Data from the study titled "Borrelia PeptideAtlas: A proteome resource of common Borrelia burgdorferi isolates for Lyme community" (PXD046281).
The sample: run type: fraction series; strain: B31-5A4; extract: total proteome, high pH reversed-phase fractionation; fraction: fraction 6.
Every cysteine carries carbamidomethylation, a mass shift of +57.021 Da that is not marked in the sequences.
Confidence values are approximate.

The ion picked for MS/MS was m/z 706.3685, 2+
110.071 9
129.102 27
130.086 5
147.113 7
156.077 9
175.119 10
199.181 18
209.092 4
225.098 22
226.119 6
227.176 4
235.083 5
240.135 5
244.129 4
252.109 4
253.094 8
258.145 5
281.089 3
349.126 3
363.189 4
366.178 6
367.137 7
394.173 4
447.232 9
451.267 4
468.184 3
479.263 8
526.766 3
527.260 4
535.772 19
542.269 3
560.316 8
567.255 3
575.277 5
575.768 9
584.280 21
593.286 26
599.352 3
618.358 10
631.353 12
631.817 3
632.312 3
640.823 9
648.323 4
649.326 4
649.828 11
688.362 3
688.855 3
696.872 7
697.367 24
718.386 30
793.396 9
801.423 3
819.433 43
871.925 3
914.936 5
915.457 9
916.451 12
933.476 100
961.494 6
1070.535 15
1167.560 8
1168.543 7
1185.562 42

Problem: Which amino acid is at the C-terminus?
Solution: Arginine, R.

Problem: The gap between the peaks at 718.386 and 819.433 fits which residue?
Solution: The gap is 101.047, which matches threonine (T), residue mass 101.048.

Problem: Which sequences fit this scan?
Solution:
1. IIN(deam)HNTSAINASR (0.99)

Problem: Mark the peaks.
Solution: 175.119 y1, 447.232 y4, 560.316 y5, 631.353 y6, 718.386 y7, 819.433 y8, 933.476 y9, 1070.535 y10, 535.772 y10^2, 1185.562 y11, 649.828 y12^2, 227.176 b2, 479.263 b4, 801.423 y8-H2O, 916.451 y9-NH3, 526.766 y10-H2O^2, 527.260 y10-NH3^2, 1167.560 y11-H2O, 1168.543 y11-NH3, 584.280 y11-H2O^2, 640.823 y12-H2O^2, 199.181 a2, 451.267 a4, 697.367 prec-H2O^2, 225.098 int(N(deam)H-CO), 252.109 int(HN), 253.094 int(N(deam)H), 366.178 int(IN(deam)H), 367.137 int(N(deam)HN), 468.184 int(N(deam)HNT), 110.071 imm H

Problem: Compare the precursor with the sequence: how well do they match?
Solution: From the calculated m/z, 706.3680, an error of +0.6 ppm follows.

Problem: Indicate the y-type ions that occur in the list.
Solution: y1, y4, y5, y6, y7, y8, y9, y10, y11 and y12.